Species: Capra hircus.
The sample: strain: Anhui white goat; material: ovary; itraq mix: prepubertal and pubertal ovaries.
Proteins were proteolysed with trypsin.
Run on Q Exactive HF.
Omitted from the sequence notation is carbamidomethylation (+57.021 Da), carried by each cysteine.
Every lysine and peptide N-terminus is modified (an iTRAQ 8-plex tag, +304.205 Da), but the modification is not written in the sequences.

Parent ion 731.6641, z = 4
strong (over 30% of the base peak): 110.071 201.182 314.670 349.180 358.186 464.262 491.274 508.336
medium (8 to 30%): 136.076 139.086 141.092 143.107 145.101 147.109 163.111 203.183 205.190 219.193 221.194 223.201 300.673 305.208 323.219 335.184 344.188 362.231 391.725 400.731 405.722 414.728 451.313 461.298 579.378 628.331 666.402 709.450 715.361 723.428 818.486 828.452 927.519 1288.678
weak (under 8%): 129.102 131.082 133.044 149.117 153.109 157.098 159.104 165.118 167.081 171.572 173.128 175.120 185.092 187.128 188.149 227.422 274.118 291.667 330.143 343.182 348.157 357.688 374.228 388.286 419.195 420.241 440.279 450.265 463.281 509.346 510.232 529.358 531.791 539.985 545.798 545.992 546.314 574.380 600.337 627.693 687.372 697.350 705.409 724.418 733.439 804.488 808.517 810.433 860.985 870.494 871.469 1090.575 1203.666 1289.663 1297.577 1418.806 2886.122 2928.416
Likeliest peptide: GEHSIVYLKPSYAFGSAGK
Chance of being right: 99%
Modified residues: only the fixed ones; Monoisotopic mass: 2922.6372 Da; Precursor error: -3.4 ppm; Cleavages seen: 15 of 18; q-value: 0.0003; Measured neutral mass: 2922.627 Da; Order not shown by the fragments: P10-A13
Assignments:
  110.071 immonium H
  136.076 immonium Y
  157.098 int PS-CO
  167.081 int PS-H2O
  185.092 int PS
  314.670 b3++
  349.180 b4-H2O++
  358.186 b4++
  362.231 b1+
  405.722 b5-H2O++
  414.728 b5++
  451.313 y1+
  463.281 a2+
  464.262 b6++
  491.274 b2+
  508.336 y2+
  545.798 b7++
  545.992 b9+++
  579.378 y3+
  600.337 a3+
  628.331 b3+
  666.402 y4+
  687.372 a4+
  697.350 b4-H2O+
  705.409 y5-H2O+
  709.450 int YLK
  715.361 b4+
  723.428 y5+
  808.517 int VYLK
  810.433 b5-H2O+
  818.486 b9++
  828.452 b5+
  860.985 y11++
  870.494 y6+
  927.519 b6+
  1090.575 b7+
  1203.666 b8+
  1288.678 y10+